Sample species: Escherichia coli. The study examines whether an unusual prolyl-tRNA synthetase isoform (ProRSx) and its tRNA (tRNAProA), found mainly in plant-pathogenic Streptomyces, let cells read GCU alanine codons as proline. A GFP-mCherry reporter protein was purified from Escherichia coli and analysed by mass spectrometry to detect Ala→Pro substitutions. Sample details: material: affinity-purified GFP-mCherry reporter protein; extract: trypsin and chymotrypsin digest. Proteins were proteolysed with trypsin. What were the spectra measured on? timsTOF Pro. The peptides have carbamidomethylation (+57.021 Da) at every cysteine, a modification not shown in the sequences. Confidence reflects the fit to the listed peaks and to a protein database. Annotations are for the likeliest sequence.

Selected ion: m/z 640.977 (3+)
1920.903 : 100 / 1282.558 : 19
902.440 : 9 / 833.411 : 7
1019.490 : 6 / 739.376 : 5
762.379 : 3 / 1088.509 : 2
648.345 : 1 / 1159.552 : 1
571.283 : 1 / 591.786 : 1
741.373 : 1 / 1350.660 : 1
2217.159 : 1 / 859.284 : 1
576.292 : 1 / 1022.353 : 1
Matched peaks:
y(7)	762.38
y(8) +A	833.41
y(9) +W	1019.49
y(10)++ +Y	591.79
y(12) +PA	1350.66
b(5)	571.28
b(7) +PA	739.38
b(8) +Y	902.44
b(9) +W	1088.51
b(10) +A	1159.55
Match: REGDLPAYWADASKADR
How sure: high
Modifications: none
Calculated mass: 1919.9126 Da
Intensity explained: 23%
Bonds covered: 5 of 16
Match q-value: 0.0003
From protein: UDP-glucose 4-epimerase (galE, P09147)
Location: 292-308
Observed mass: 1919.909 Da
Stretches of unproven order: R1-L5, P6-A7, D11-R17